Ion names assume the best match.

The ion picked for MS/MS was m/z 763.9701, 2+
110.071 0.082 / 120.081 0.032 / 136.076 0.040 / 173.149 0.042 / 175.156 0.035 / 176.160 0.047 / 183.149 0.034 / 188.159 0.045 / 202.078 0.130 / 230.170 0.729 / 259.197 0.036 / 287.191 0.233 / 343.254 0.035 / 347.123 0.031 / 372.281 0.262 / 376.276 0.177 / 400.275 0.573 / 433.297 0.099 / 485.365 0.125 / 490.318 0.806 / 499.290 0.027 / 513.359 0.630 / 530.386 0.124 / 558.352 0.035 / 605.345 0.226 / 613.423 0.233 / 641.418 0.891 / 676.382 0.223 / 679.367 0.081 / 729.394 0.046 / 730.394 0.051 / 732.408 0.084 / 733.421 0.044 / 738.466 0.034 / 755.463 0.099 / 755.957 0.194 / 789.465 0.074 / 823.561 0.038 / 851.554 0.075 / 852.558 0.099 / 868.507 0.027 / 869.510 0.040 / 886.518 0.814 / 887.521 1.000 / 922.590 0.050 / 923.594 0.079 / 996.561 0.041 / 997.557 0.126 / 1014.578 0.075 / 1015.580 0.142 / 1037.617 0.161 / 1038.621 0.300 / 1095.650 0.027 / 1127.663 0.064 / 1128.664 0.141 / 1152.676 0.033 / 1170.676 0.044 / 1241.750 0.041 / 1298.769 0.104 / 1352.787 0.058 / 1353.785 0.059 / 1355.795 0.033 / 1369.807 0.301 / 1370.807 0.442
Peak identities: 641.418 -> b4, 886.518 -> y7, 490.318 -> y3, 230.170 -> whole tag, 513.359 -> b3, 400.275 -> b2, 372.281 -> a2, 287.191 -> b1, 613.423 -> a4, 605.345 -> y4, 676.382 -> y5, 376.276 -> y1, 1037.617 -> b8, 997.557 -> y8-NH3, 485.365 -> a3, 433.297 -> y2, 851.554 -> b6, 1014.578 -> y8, 789.465 -> y6, 1127.663 -> y9, 922.590 -> b7, 996.561 -> y8-H2O, 823.561 -> a6, 259.197 -> a1, 738.466 -> b5, 868.507 -> y7-H2O
Ranking: {"[+229.1629]-GLLQPLADGGK[+229.1629]": 0.99}
Modifications: a TMT 6/10/11-plex tag on the N-terminus and a TMT 6/10/11-plex tag on K11 | Mass error: +1.5 ppm | Matched intensity: 61% | Cleavages seen: 10 of 10 | Specificity: one end was not made by the enzyme

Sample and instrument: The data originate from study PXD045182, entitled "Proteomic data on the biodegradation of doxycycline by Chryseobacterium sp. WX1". Species of origin: Chryseobacterium sp. P567. Sample details: strain: WX1; material: cells; time: 24 h; medium: doxycycline degradation medium. Enzyme: trypsin. Recorded with HCD fragmentation (instrument: Orbitrap Exploris 480).